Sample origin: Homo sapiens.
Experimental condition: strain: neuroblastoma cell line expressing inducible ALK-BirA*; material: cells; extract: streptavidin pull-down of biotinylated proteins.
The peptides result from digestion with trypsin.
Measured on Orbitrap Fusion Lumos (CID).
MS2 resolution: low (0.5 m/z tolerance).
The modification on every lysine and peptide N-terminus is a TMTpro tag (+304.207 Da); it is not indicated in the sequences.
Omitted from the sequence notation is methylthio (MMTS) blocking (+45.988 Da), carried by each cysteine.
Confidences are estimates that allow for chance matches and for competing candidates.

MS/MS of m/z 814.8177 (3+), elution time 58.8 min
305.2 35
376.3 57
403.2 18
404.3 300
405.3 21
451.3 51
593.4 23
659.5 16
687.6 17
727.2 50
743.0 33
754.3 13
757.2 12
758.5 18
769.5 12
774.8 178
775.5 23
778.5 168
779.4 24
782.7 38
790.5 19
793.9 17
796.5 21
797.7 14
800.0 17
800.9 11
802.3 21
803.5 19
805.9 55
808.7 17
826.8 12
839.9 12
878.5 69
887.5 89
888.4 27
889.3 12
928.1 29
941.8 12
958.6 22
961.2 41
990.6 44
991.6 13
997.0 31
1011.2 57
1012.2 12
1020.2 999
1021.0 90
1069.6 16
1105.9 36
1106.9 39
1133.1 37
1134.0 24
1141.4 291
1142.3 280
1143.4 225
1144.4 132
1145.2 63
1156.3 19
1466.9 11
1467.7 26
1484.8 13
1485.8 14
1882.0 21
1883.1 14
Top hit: VPSVAEAPQLRPAGTAAAK, 99%
Monoisotopic mass: 2441.4251 Da; Share of listed intensity explained: 52%; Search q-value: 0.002; Protein's organism: Homo sapiens; Observed mass: 2441.431 Da
Interpreted peaks: {"376.3": "a(1)+", "404.3": "b(1)+", "405.3": "b(1)+ M+1", "451.3": "y(1)+", "593.4": "y(3)+", "727.2": "b(11)++", "743.0": "y(12)++", "778.5": "y(13)++", "878.5": "y(15)++", "887.5": "b(6)+", "888.4": "b(6)+ M+1", "928.1": "y(16)++", "958.6": "b(7)+", "961.2": "b(17)++", "990.6": "y(8)+", "991.6": "y(8)+ M+1", "997.0": "b(18)++", "1011.2": "y(18)-H2O++", "1020.2": "y(18)++", "1484.8": "y(12)+", "1485.8": "y(12)+ M+1"}